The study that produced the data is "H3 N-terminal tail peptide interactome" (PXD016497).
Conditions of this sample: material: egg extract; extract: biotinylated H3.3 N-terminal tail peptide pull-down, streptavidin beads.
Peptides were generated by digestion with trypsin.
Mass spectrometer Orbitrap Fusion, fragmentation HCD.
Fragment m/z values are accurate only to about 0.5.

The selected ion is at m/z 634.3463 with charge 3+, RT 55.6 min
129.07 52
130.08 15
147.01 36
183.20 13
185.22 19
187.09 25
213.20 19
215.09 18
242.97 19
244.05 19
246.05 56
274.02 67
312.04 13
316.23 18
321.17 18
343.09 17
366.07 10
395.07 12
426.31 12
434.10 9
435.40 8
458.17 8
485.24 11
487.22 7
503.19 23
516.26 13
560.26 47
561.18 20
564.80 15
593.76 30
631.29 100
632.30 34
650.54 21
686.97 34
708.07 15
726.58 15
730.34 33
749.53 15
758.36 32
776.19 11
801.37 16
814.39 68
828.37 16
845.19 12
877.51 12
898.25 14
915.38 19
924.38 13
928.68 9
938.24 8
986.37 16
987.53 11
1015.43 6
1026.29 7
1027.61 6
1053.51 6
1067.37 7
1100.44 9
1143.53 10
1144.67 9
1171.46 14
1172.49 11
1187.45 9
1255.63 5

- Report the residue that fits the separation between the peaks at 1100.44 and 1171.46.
  Difference 71.02, in line with alanine (A) (residue mass 71.04).

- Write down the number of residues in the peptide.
  Peptide length = 17 residues.

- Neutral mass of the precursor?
  By the relation M = (m/z − 1.00728) × 3, M is 1900.017 Da.

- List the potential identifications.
  SWINEKDINAVAGSLRK
ID confidence: 99%

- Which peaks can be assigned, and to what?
  m/z 129.07: y1-H2O
m/z 147.01: y1
m/z 246.05: a2
m/z 274.02: b2
m/z 316.23: y6^2+
m/z 458.17: y9^2+
m/z 503.19: y4
m/z 560.26: y5
m/z 561.18: y5 isotope
m/z 631.29: y6
m/z 632.30: y6 isotope
m/z 730.34: y7
m/z 758.36: b6 or y14^2+
m/z 801.37: y8
m/z 814.39: y15^2+
m/z 915.38: y9
m/z 986.37: b8
m/z 987.53: b8 isotope
m/z 1100.44: b9
m/z 1143.53: y11
m/z 1144.67: y11 isotope
m/z 1171.46: b10
m/z 1172.49: b10 isotope

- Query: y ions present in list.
  y1, y4, y5, y6, y7, y8, y9, y11 and y15.

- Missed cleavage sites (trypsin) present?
  Yes: after K6 and R16 (2 in all).

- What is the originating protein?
  eIF5-mimic protein 2 (bzw1, Q8AVM7), residues 192 to 208; number of other genes with the same peptide: 1.

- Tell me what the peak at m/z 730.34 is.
  What appears at m/z 730.34 is y7, namely the last 7 residues (VAGSLRK), charge 1+.